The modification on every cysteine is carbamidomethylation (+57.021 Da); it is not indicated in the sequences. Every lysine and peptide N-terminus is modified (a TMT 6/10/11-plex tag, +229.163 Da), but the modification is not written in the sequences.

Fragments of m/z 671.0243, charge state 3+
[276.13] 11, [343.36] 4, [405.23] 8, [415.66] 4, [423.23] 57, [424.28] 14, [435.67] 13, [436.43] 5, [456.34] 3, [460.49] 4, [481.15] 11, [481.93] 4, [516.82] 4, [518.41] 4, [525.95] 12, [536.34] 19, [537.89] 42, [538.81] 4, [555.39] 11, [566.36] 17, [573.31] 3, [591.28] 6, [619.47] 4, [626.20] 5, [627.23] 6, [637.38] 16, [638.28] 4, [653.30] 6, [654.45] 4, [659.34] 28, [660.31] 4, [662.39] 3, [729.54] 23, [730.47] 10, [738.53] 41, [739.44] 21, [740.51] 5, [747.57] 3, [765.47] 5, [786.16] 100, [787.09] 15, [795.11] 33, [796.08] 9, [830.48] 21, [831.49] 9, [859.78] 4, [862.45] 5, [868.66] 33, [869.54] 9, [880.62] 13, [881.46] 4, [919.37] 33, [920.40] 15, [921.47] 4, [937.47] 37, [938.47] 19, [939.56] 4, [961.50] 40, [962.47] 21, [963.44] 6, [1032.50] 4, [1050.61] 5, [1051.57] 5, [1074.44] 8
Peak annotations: b12-H2O++ (786.16) | y3 (423.23) | b7++ (537.89) | b11++ (738.53) | b6 (961.50) | y8 (937.47) | b13++ (868.66) | b12++ (795.11) | b14++ (919.37) | b11-H2O++ (729.54) | b5 (830.48) | b6 isotope (962.47) | y8 isotope (938.47) | y4 (536.34) | b8++ (566.36) | y5 (637.38) | y3 isotope (424.28) | y9++ (525.95) | b3 (555.39) | y2 (276.13) | b5 isotope (831.49) | y3-H2O (405.23) | y10++ (591.28) | y9 (1050.61) | y7-H2O (862.45) | y6 (765.47) | y9 isotope (1051.57) | y5 isotope (638.28) | y9-H2O++ (516.82) | y4-H2O (518.41) | b1 (343.36) | b2 (456.34)
Candidate: LLVDCMLGDQTLFTR (almost certain, 99%)
Modifications: only the fixed ones | Elemental formula: C85[13C]4H148N21[15N]O26S2 | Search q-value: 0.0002 | Residues whose order the peaks leave open: D4-C5

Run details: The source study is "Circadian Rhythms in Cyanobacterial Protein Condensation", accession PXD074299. Sample from Synechococcus elongatus PCC 7942 = FACHB-805. Experimental condition: strain: PCC 7942; time: dawn; extract: soluble supernatant fraction. Enzymatic digestion was performed using trypsin. How were the spectra acquired? On Orbitrap Fusion Lumos, using CID. Expect fragment mass errors of up to 0.5 m/z.